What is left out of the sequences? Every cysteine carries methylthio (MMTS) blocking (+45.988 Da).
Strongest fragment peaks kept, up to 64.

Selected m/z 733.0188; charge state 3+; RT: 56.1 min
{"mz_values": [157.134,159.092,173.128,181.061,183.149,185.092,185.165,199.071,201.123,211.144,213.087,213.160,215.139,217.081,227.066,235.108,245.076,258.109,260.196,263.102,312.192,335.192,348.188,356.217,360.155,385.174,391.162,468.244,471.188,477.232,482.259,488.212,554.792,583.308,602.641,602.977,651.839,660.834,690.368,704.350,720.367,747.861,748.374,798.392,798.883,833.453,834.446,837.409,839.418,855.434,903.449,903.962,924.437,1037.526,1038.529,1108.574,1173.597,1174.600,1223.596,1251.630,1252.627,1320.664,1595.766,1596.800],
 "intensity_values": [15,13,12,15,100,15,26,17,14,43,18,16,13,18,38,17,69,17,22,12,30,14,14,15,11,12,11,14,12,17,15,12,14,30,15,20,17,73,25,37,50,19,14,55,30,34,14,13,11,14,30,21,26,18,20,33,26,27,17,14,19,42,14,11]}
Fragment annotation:
- 335.192: y(3)
- 482.259: y(4)
- 583.308: y(5)
- 720.367: y(6)
- 833.453: y(7)
- 1108.574: y(9)
- 554.792: y(9)++
- 1223.596: y(10)
- 1320.664: y(11)
- 660.834: y(11)++
- 704.350: y(12)++
- 747.861: y(13)++
- 1595.766: y(14)
- 798.392: y(14)++
- 903.449: y(16)++
- 602.641: y(16)+++
- 245.076: b(2)
- 159.092: y(3)-H2O++
- 651.839: y(11)-H2O++
- 227.066: b(2)-H2O
- 471.188: b(4)-H2O
- 798.883: b(14)-H2O++
- 217.081: a(2)
- 183.149: internal PI-CO
- 185.092: internal SP
- 211.144: internal PI
- 213.087: internal PD
- 215.139: internal IT
- 235.108: internal FS
- 263.102: internal DF
- 312.192: internal PIT
- 360.155: internal DFP
- 391.162: internal DFQ
- 488.212: internal PDFQ
- 602.977: y(16)+++ M+1
ID: EDFPITSSPDFQIHTFSTK (99%)
Formula: C100H145N23O33; Mass error: -1.3 ppm; Explained intensity: 67%; Bond coverage: 13 of 18; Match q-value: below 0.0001; Precursor neutral mass: 2196.035 Da

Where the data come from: Sample source (organism): Diaphorina citri. Peptides were generated by digestion with trypsin. Analysis was carried out on Q Exactive.